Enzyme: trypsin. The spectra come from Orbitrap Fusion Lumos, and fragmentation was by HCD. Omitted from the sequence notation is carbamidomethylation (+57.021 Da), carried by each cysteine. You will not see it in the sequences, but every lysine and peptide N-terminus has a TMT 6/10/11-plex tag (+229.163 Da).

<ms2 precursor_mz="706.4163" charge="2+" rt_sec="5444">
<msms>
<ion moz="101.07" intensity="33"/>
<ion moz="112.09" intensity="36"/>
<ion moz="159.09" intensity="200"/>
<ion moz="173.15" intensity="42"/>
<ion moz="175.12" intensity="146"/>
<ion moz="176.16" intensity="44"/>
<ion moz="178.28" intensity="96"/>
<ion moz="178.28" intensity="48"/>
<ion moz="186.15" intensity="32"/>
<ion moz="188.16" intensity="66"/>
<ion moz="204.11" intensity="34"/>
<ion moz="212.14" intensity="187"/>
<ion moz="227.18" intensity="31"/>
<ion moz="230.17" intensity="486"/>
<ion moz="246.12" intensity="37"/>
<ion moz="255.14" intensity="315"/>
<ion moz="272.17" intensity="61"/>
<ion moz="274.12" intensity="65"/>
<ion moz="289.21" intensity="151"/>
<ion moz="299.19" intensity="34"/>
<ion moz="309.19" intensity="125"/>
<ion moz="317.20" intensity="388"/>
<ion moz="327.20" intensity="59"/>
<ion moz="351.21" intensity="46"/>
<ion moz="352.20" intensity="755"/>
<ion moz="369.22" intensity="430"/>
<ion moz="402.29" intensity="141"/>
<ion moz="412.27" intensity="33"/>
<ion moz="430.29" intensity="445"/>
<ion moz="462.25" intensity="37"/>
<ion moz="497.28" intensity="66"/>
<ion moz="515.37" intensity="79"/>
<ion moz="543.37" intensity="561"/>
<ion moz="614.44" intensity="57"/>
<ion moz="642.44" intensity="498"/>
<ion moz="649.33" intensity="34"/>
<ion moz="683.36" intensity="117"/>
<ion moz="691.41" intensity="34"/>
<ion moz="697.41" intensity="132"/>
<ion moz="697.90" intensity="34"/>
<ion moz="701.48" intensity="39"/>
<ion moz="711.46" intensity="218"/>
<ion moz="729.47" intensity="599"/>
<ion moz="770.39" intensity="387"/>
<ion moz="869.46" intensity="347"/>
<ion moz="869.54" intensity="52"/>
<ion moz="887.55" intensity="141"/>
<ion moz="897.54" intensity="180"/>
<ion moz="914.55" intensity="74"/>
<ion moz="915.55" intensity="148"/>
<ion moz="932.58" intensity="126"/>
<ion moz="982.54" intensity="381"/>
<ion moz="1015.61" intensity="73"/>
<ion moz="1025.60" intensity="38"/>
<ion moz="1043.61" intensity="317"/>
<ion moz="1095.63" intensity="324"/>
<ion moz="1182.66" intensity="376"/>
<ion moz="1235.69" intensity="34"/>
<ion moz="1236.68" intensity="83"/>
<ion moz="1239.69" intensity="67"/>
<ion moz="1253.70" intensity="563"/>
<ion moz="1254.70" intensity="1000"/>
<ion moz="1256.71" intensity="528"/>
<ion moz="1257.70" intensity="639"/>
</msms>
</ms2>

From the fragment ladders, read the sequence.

The precursor, m/z 706.4163 with charge state 2+, has neutral mass 1410.818 Da.

y series, read from the C-terminus, beginning at water plus a proton (19.018):
y1 175.12: +156.10 = R
y2 272.17: +97.05 = P
y3 369.22: +97.05 = P
y4 497.28: +128.06 = Q
y5 683.36: +186.08 = W
y6 770.39: +87.03 = S
y7 869.46: +99.07 = V
y8 982.54: +113.08 = L/I
y9 1095.63: +113.09 = L/I
Subtracting the last y ion from MH+: 316.20 = S with the terminal +229.16

The b ions, taken from the N-terminus, build up from a proton (1.007):
b1 317.20: +316.19 = S with the terminal +229.16
b2 430.29: +113.09 = L/I
b3 543.37: +113.08 = L/I
b4 642.44: +99.07 = V
b5 729.47: +87.03 = S
b6 915.55: +186.08 = W
b7 1043.61: +128.06 = Q
Difference between MH+ less water and the last b ion: 350.20 = a gap of unknown composition

Assigned peptide SLLVSWQPPR, theoretical mass 1410.819 Da. The steps do not tell L from I, so the letters chosen there are not shown by the ladders.

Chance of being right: 0.99
Assignments:
* 101.07 = immonium Q
* 112.09 = immonium R-NH3
* 159.09 = immonium W
* 175.12 = y1
* 227.18 = internal LL
* 230.17 = cleaved tag
* 246.12 = internal SW-CO
* 255.14 = y2-NH3
* 272.17 = y2
* 274.12 = internal SW
* 289.21 = a1
* 317.20 = b1
* 351.21 = y3-H2O
* 352.20 = y3-NH3
* 369.22 = y3
* 402.29 = a2
* 412.27 = b2-H2O
* 430.29 = b2
* 497.28 = y4
* 515.37 = a3
* 543.37 = b3
* 614.44 = a4
* 642.44 = b4
* 683.36 = y5
* 697.41 = parent-H2O 2+
* 697.90 = parent-NH3 2+
* 701.48 = a5
* 711.46 = b5-H2O
* 729.47 = b5
* 770.39 = y6
* 869.46 = y7
* 887.55 = a6
* 897.54 = b6-H2O
* 915.55 = b6
* 982.54 = y8
* 1015.61 = a7
* 1025.60 = b7-H2O
* 1043.61 = b7
* 1095.63 = y9